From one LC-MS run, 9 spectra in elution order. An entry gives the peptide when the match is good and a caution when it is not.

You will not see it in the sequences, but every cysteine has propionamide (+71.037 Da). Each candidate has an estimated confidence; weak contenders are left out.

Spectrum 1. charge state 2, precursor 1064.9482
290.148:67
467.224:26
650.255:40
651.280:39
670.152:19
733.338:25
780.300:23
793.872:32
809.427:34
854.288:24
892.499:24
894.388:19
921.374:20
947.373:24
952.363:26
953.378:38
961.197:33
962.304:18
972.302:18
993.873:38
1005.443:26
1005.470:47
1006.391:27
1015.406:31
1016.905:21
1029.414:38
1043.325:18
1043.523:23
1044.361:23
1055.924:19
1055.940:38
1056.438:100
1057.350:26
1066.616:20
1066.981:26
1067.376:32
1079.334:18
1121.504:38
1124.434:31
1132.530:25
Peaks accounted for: prec-NH3²⁺ 1056.438, y2 290.148, y8 1005.470, y5 650.255, prec-H2O²⁺ 1055.940, y16²⁺ 1015.406, b9 1124.434, y16-H2O²⁺ 1006.391, b4 467.224, b7 952.363
Peptide: VHTECCHGDLLECADDR
Probability correct: 90%
Also possible: n/a
Calculated mass: 2127.8772 Da

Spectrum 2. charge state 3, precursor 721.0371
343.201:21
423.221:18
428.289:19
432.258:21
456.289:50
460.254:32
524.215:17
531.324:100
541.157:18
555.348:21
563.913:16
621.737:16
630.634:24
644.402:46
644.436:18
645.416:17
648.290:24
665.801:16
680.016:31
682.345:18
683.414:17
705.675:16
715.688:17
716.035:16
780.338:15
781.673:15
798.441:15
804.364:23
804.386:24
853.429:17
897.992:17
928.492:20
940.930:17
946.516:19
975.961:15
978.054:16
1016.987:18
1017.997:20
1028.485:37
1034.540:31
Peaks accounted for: y4 531.324, b4 456.289, y5 644.402, b9 1028.485, y7²⁺ 460.254, y8 1034.540, b5 555.348, y3 432.258, b3 343.201, a4 428.289, y17²⁺ 1016.987, b6 683.414, b7 798.441
Peptide: KDVIVQDDDVDCTLVEKR
Probability correct: 99%
Also possible: n/a
Calculated mass: 2160.0732 Da

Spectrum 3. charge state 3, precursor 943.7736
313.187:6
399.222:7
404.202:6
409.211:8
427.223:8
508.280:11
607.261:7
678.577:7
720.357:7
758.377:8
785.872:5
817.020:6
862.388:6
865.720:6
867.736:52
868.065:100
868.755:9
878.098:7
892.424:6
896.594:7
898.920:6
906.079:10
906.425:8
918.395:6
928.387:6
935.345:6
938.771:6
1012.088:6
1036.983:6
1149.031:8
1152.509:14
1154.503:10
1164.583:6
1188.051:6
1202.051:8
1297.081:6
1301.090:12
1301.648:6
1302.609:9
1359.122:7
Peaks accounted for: y23³⁺ M+1 868.065, y23³⁺ 867.736, y20²⁺ 1152.509, y23²⁺ 1301.090, b5-H2O 508.280, y24³⁺ 906.079, b4 427.223, b7 758.377, y21²⁺ 1202.051, b4-H2O 409.211, b16-H2O²⁺ 906.425, y13²⁺ 720.357, a4 399.222, y16²⁺ 898.920
Peptide: IDPTVTMM[Oxidation]QVEEKPDVTYSDVGGCK
Probability correct: 70%
Also possible: IDPTVTM[Oxidation]MQVEEKPDVTYSDVGGCK (confidence 20%)

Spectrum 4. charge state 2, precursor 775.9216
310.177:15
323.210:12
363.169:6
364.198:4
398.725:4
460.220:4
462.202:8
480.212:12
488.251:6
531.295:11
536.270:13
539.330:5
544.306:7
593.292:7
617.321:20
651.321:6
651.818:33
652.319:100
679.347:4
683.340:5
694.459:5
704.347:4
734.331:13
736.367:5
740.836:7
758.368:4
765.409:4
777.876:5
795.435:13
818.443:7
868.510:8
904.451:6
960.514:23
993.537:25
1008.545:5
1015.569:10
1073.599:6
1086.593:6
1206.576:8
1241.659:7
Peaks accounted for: y2 310.177, y4 536.270, b8 1015.569, b7 868.510, b10 1241.659, b6 694.459, y5 683.340
Peptide: RIPLTICFPEYK
Probability correct: 90%
Also possible: n/a
Calculated mass: 1549.8327 Da

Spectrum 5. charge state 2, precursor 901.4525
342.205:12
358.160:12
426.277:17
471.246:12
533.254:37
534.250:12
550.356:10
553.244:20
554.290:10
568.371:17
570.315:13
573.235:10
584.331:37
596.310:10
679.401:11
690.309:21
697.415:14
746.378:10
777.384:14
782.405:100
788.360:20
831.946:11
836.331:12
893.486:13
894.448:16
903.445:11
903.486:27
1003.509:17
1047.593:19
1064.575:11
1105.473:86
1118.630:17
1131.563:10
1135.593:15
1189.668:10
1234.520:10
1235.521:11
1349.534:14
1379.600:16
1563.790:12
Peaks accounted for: y10 1105.473, y4 533.254, y10²⁺ 553.244, y14²⁺ 788.360, b5 568.371, b6 697.415, y12 1349.534, LDE internal 358.160, y7 836.331, LLD internal 342.205, LLDE internal 471.246, y11 M+1 1235.521, b6-H2O 679.401, PTAGMD internal 573.235, y11 1234.520, b5-H2O 550.356
Peptide: ILLLDEPTAGMDPCSR
Probability correct: 90%
Also possible: n/a
Calculated mass: 1800.8750 Da

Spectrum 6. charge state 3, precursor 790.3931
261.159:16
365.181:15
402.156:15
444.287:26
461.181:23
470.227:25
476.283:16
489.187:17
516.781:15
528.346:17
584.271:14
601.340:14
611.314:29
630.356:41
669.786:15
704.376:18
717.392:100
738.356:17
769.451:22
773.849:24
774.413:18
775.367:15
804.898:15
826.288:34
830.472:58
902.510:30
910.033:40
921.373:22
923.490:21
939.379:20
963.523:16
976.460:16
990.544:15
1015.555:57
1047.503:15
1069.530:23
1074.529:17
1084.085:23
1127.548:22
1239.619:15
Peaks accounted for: y7 717.392, y8 830.472, y10 1015.555, y6 630.356, b8 826.288, y4 444.287, b9-H2O 921.373, b9 939.379, y12²⁺ 601.340
Peptide: TMM[Oxidation]ACGGSIQTSVNALSADVLGR
Probability correct: 50%
Also possible: TM[Oxidation]MACGGSIQTSVNALSADVLGR (confidence 40%)

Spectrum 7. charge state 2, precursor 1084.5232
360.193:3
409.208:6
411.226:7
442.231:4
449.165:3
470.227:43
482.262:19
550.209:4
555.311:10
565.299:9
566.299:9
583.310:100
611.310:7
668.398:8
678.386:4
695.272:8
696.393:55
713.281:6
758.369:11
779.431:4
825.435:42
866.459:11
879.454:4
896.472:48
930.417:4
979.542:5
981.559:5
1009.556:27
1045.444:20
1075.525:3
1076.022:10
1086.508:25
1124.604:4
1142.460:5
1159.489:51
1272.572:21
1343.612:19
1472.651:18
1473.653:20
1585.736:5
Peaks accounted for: y8 866.459, y5 565.299, y3 409.208, y9 979.542, y10-H2O 1124.604, y6 678.386, y7 779.431, b4 449.165
Peptide: FADDPYTESYISTIGVDFK
Probability correct: 90%
Also possible: n/a
Calculated mass: 2166.9997 Da

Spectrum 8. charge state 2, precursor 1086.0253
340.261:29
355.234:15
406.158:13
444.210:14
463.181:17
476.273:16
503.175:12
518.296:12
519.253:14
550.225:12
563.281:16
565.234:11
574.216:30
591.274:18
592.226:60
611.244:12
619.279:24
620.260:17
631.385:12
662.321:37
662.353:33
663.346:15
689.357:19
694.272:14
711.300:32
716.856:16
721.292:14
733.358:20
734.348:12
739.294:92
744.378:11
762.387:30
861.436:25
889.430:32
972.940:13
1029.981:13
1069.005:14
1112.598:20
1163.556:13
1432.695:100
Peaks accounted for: y5 662.353, b3 340.261, b8 861.436, y4 476.273, y16²⁺ 972.940, y9 1163.556, b6 631.385
Peptide: LLLAGYDDFNCNVWDTLK
Probability correct: 90%
Also possible: n/a
Calculated mass: 2170.0405 Da
Likely also present: EFEDAFPADFIAEGIDQTR [z=2] - y4 519.253, b5 592.226, y6 689.357, b6 739.294

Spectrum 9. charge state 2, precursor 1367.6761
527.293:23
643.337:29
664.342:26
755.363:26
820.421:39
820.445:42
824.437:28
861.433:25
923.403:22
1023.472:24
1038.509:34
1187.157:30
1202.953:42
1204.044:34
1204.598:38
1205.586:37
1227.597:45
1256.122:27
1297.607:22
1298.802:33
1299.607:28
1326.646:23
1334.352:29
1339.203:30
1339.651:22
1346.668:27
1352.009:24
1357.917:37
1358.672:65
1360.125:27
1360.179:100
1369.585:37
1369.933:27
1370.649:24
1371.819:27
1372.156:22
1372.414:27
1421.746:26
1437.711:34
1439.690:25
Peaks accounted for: prec-H2O²⁺ 1358.672, y7 820.445, y5 664.342, b13 1421.746
Peptide: LPTPTYGDLNHLVSATM[Oxidation]SGVTTCLR
Probability correct: 60%
Also possible: n/a

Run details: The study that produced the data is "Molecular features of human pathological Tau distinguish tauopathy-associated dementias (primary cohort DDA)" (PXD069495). Source species: Homo sapiens. Protease used: trypsin. These spectra were measured on timsTOF Pro.